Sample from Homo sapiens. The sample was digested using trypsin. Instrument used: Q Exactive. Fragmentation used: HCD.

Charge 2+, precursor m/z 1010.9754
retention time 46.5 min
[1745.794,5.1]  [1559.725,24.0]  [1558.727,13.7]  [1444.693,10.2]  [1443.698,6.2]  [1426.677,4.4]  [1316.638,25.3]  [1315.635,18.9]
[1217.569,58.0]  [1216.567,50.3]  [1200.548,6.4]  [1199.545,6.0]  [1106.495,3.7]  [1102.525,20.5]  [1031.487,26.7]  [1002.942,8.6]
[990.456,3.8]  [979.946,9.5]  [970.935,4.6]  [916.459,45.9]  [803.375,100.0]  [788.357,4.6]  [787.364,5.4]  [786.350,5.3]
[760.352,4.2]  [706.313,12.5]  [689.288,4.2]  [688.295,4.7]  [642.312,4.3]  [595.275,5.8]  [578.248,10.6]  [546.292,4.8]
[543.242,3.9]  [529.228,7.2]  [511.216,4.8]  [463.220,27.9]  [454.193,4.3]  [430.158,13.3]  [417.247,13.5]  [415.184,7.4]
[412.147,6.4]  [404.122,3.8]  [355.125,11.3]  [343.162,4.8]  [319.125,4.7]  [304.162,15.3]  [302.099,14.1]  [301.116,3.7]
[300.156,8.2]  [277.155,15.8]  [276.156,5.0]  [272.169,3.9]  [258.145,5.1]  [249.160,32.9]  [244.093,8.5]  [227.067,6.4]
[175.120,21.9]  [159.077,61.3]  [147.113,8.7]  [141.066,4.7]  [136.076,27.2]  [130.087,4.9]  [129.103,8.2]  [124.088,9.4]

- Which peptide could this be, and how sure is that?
  YLE[Carbamidomethyl]DQVNADLPC[Carbamidomethyl]EIER, probability 90%

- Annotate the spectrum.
  y6 803.375
y10 iso1 1217.569
y10 1216.567
y7 916.459
a2 249.160
b3 463.220
immonium Y 136.076
y8 1031.487
y13 iso1 1559.725
y1 175.120
y9 1102.525
b2 277.155
y2 304.162
int E[Carbamidomethyl]D 302.099
y13 1558.727
y3 417.247
int E[Carbamidomethyl]DQ 430.158
b5 706.313
b4 578.248
y12 iso1 1444.693
int DQ 244.093
int LE[Carbamidomethyl] 300.156
int LE[Carbamidomethyl]D 415.184
int E[Carbamidomethyl]DQV 529.228
int E[Carbamidomethyl]DQ-H2O 412.147
b10-H2O 1200.548
y12 1443.698
y10-NH3 1199.545
b6-H2O 787.364
y6-NH3 786.350
int DQV 343.162
y4 546.292
b5-H2O 688.295
b6-NH3 788.357
y12-NH3 1426.677
int LE[Carbamidomethyl]DQ 543.242
b8 990.456
int NAD 301.116

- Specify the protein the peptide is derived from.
  Phosphoenolpyruvate carboxykinase, cytosolic [GTP] (PCK1, P35558), residues 595 to 610.

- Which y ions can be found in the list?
  y1, y2, y3, y4, y6, y7, y8, y9, y10, y12 and y13.

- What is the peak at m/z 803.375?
  The peak at m/z 803.375 is assigned to y6, which represents the last 6 residues (PCEIER), charge 1+.

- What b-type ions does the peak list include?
  b2, b3, b4, b5 and b8.